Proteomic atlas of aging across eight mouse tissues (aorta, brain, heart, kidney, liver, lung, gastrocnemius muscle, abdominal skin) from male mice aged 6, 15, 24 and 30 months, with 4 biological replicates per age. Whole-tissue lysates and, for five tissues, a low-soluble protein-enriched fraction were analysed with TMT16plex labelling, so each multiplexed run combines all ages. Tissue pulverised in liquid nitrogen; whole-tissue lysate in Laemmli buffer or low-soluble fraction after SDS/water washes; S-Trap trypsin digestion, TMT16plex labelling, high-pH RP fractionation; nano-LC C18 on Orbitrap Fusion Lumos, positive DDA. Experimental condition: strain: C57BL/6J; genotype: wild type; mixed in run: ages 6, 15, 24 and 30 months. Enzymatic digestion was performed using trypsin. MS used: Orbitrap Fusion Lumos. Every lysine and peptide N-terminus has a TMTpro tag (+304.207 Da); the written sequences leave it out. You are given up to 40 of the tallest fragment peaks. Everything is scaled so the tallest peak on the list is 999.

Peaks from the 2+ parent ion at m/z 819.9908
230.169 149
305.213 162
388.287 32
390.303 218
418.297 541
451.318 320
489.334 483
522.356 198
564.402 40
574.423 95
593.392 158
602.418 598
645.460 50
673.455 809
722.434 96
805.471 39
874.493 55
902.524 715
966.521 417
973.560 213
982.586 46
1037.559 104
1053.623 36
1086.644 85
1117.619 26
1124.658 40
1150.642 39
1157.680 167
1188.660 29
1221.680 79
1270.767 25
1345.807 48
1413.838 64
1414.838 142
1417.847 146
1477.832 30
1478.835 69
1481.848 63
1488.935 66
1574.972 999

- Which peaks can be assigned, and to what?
  y1 +K: 451.318
y2 +A: 522.356
y3 +A: 593.392
y4 +E: 722.434
y6 +PM[Oxidation]: 966.521
y7 +A: 1037.559
y8 +L: 1150.642
y9 +A: 1221.680
b1 +I: 418.297
b2 +A: 489.334
b3 +L: 602.418
b4 +A: 673.455
b8: 1117.619
b9 +A: 1188.660
y5-64: 805.471
y6-64: 902.524
y7-64: 973.560
y8-64: 1086.644
y9-64: 1157.680
b7-64: 982.586
b8-64: 1053.623
b9-64: 1124.658
a1: 390.303
a3: 574.423
a4: 645.460
tag ion: 305.213

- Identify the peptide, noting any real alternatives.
  IALAPM[Oxidation]EAAK (strong); IALAP[Oxidation]MEAAK (very weak)
Localization is not certain.

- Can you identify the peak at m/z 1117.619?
  m/z: 1117.619 | Ion: b8 | Description: the first 8 residues (IALAPMEA), charge 1+

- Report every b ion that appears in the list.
  b1, b2, b3, b4, b8 and b9.